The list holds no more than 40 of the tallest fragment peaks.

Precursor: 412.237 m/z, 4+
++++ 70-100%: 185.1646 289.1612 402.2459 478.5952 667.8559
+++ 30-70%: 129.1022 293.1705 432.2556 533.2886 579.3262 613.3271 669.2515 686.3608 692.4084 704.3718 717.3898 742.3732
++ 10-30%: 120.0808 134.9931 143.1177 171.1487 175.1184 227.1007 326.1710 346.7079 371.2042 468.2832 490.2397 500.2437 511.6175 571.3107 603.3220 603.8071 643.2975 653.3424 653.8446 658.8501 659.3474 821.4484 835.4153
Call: LVVDRELEIERFK (confidence 99%)
Chemical formula: C74H124N20O22; Matched intensity: 45%; Organism: Caulobacter vibrioides; Residues the ladder does not order: D4-L7, E10-K13
Peak labels: 120.0808 [immonium F] | 129.1022 [y1-H2O] | 185.1646 [a2] | 346.7079 [y5^2] | 371.2042 [internal VDR] | 478.5952 [y11^3] | 500.2437 [internal VDRE] | 511.6175 [y12^3] | 579.3262 [y4] | 658.8501 [y10-H2O^2] | 659.3474 [y10-NH3^2] | 667.8559 [y10^2] | 692.4084 [y5] | 717.3898 [y11^2] | 821.4484 [y6]
Likely co-fragmented peptide: FRGELTMLGGR, charge 3, m/z 412.89; its peaks: 175.1184 [y1] | 289.1612 [y3] | 402.2459 [y4] | 490.2397 [b4] | 533.2886 [y5] | 603.3220 [b5] | 704.3718 [b6] | 835.4153 [b7]

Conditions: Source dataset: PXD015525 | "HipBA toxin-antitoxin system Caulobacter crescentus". Sample origin: Caulobacter vibrioides NA1000. Cells lysed by pressure disruption, TCA/acetone protein precipitation, Lys-C/trypsin digestion, SCX fractionation, Fe-IMAC phosphopeptide enrichment; nano-LC C18 reversed phase, Q Exactive data-dependent MS/MS, positive mode. Proteolysis was carried out with trypsin. Setup: Q Exactive, HCD.